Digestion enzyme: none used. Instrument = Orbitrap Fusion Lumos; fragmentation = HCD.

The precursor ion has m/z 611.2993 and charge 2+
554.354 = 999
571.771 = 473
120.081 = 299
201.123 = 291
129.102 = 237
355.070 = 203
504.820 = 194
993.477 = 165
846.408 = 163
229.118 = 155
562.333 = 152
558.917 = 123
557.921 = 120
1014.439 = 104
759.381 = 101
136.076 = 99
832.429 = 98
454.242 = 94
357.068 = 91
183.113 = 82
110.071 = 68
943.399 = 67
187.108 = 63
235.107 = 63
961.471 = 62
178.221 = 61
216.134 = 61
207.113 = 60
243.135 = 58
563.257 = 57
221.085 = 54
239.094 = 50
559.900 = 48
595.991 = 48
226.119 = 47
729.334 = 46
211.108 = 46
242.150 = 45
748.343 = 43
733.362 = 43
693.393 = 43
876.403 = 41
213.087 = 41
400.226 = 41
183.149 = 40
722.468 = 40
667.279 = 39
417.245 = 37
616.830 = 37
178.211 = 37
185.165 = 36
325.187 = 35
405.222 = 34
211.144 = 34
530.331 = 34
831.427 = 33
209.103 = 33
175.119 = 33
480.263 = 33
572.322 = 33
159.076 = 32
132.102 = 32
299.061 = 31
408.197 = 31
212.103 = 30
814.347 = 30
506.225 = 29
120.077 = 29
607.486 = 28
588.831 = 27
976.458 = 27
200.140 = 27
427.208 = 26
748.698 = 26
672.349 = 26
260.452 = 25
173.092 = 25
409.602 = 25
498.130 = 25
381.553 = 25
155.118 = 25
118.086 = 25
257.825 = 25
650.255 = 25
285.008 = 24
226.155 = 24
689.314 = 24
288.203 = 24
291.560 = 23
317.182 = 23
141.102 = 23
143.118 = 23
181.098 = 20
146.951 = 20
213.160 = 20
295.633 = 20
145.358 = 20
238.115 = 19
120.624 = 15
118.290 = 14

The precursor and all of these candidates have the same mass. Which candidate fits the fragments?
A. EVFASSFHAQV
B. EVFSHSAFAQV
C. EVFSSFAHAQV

C
b and y ions matched: 7 for A, 7 for B and 9 for C.

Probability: 99%
Identified fragments:
110.071 imm(H)
118.086 y1
120.081 imm(F)
201.123 a2
211.108 b2-H2O
229.118 b2
317.182 y3
408.197 internal AHAQ
427.208 internal FAHA
454.242 y4
672.349 y6
759.381 y7
846.408 y8
976.458 b9
993.477 y9